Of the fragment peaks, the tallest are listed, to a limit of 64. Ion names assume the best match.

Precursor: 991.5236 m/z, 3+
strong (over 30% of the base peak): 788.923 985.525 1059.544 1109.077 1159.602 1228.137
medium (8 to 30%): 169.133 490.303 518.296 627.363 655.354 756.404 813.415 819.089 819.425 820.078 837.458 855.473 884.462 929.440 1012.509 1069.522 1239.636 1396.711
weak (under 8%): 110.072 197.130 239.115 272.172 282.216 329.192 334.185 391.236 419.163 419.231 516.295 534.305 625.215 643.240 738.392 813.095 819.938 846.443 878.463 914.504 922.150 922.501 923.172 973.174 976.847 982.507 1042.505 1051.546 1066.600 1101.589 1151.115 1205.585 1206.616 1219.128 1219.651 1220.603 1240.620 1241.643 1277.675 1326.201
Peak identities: [(110.072, "imm H"), (169.133, "int. PV-CO"), (197.130, "int. PV"), (239.115, "int. HT"), (272.172, "y2"), (334.185, "int. PVH"), (391.236, "a4"), (419.231, "b4"), (490.303, "a5"), (518.296, "b5"), (534.305, "int. PVHTV"), (627.363, "a6"), (655.354, "b6"), (738.392, "b7-H2O"), (756.404, "b7"), (788.923, "y12++"), (819.425, "b15++"), (837.458, "b8-H2O"), (846.443, "y13++"), (855.473, "b8"), (884.462, "y22+++"), (929.440, "y7-NH3"), (985.525, "precursor-H2O+++"), (1059.544, "y8"), (1109.077, "y18++"), (1159.602, "y19++"), (1205.585, "y9-NH3"), (1219.128, "y20-H2O++"), (1228.137, "y20++"), (1277.675, "y21++"), (1326.201, "y22++"), (1396.711, "b13")]
Putative peptide: [-17.0265]-QPIPVHTVPLSEDQLLYLPFRNC[+57.0215]PR
Confidence in the match: 0.90
Formula: C136H210N36O37S
Calculated monoisotopic mass: 2971.5378 Da
Intensity explained: 75%
Backbone bonds with an ion: 11 of 24
Organism: Homo sapiens
Order taken from the database: Q1-I3, P9-E12, Q14-L15, L16-Y17, L18-C23, P24-R25

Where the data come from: Material from Homo sapiens was analysed. Ions fragmented via HCD.